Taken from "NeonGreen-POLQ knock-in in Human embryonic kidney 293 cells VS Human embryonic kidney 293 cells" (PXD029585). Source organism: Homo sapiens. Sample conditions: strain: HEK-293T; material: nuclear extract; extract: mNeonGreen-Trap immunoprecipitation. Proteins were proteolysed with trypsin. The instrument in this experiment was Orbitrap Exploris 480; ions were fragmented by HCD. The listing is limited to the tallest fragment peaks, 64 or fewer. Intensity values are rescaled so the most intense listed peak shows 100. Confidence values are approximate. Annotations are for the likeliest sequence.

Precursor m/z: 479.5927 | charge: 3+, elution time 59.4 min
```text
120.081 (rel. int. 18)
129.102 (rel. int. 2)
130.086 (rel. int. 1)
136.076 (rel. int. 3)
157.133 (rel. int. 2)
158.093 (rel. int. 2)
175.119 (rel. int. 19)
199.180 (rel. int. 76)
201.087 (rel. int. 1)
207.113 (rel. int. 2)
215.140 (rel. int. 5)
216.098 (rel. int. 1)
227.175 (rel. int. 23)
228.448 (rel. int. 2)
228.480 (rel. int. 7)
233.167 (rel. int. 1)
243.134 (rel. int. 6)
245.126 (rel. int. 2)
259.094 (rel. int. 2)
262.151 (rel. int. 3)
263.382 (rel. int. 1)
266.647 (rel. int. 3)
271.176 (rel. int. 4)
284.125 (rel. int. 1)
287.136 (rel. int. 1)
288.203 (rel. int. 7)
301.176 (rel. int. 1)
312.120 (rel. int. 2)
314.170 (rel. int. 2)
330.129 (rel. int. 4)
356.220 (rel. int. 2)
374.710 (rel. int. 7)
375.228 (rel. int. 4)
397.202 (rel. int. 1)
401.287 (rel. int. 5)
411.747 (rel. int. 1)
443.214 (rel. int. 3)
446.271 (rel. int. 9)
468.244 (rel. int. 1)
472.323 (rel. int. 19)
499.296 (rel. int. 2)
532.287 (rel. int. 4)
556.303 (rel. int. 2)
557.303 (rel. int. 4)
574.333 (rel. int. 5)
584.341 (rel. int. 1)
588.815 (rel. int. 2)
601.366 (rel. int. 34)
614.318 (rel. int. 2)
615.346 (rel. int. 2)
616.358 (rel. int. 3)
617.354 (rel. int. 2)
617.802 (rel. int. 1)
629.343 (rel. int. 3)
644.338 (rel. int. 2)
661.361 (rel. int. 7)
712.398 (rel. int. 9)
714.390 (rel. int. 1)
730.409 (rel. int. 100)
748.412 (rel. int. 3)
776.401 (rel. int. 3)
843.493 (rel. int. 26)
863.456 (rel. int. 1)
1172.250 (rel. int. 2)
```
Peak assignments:
175.119 y1
262.151 y2
375.228 y3
446.271 y4
574.333 y5
661.361 y6
588.815 y10²⁺
532.287 b4
266.647 b4²⁺
629.343 b5
776.401 b6
863.456 b7
158.093 y1-NH3
245.126 y2-NH3
557.303 y5-NH3
644.338 y6-NH3
233.167 a2
748.412 a6
120.081 immonium F
Peptide call: FLRDPFSQALSR
P(correct): 99%
Competing matches: none close
PTMs: none | Formula: C65H101N19O18 | Monoisotopic mass: 1435.7572 Da | Precursor error: -0.6 ppm | Intensity explained: 20% | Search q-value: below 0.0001 | Organism: Homo sapiens | Observed mass: 1435.756 Da
Looks chimeric with: LLEEALLR, 2+, precursor 478.79. Ions: b2 227.175, y2 288.203, b3 356.220, y3 401.287, y4 472.323, y5 601.366, y6 730.409, y7 843.493